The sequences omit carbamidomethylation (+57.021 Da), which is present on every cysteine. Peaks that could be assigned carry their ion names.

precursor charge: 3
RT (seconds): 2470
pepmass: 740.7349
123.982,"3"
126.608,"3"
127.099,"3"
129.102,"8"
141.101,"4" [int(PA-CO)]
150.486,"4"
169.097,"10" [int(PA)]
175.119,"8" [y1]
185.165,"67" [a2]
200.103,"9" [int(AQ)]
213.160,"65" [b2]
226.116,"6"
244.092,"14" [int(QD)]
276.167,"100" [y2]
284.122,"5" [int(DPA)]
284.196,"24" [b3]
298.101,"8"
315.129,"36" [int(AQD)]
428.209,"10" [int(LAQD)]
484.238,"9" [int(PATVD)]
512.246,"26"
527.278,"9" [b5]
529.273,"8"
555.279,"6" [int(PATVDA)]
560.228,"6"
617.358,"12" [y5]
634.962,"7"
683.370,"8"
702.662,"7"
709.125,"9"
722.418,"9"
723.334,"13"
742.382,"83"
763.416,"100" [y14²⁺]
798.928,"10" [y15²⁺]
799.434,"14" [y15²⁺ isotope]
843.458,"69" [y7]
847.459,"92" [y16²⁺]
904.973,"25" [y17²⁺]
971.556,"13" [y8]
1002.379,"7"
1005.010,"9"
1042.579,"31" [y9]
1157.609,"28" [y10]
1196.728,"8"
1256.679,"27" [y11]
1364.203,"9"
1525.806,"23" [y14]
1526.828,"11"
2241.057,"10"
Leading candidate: VLAQDPAPATVDAKPELLDTR
Match probability: 0.99
Modifications: none
Molecular formula: C97H162N26O33
Monoisotopic mass: 2219.1798 Da
Bond coverage: 14 of 20
From protein: THAP domain-containing protein 8 (THAP8, Q8NA92)
Protein positions: 250-270
Species: Homo sapiens
Precursor neutral mass: 2219.183 Da
Order not shown by the fragments: V1-L2, P8-T10, P15-E16, L17-D19

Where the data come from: Species of origin: Homo sapiens. The spectra were recorded with HCD fragmentation.